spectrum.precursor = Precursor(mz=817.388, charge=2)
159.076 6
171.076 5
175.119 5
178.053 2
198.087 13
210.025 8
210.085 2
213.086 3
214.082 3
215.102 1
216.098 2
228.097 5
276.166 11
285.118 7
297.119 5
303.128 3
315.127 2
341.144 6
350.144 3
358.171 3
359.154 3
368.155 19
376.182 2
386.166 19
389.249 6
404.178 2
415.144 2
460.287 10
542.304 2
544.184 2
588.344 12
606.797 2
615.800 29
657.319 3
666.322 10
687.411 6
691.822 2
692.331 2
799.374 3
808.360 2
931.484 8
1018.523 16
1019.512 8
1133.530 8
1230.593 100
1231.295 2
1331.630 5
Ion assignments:
* 175.119 = y1 +R
* 276.166 = y2 +T
* 389.249 = y3 +I
* 460.287 = y4 +A
* 588.344 = y5 +Q
* 687.411 = y6 +V
* 931.484 = y8 +DE
* 1018.523 = y9 +S
* 1133.530 = y10 +D
* 1230.593 = y11 +P
* 615.800 = y11^2
* 1331.630 = y12 +T
* 666.322 = y12^2
* 159.076 = b2 +AS
* 216.098 = b3 +G
* 303.128 = b4 +S
* 404.178 = b5 +T
* 606.797 = y11-18^2
* 657.319 = y12-18^2
* 198.087 = b3-18
* 285.118 = b4-18
* 386.166 = b5-18
* 376.182 = a5
* 213.086 = PD internal
* 415.144 = PDSD internal
* 544.184 = PDSDE internal
First choice: ASGSTPDSDEVQAITR (high, 99%)
Elemental formula: C65H108N20O29
Theoretical neutral mass: 1632.7591 Da
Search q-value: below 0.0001
Protein match: MerR family transcriptional regulator (RAM_47370, A0A9R0UFB8)
Location: 174-189
Precursor neutral mass: 1632.761 Da

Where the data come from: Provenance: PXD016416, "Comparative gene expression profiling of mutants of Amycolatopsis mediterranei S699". Biological source: Amycolatopsis mediterranei S699. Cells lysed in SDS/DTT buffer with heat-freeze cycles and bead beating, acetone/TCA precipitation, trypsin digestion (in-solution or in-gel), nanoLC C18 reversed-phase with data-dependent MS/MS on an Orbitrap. The sample: material: cells. Proteins were cut into peptides with trypsin. Data were collected on Q Exactive.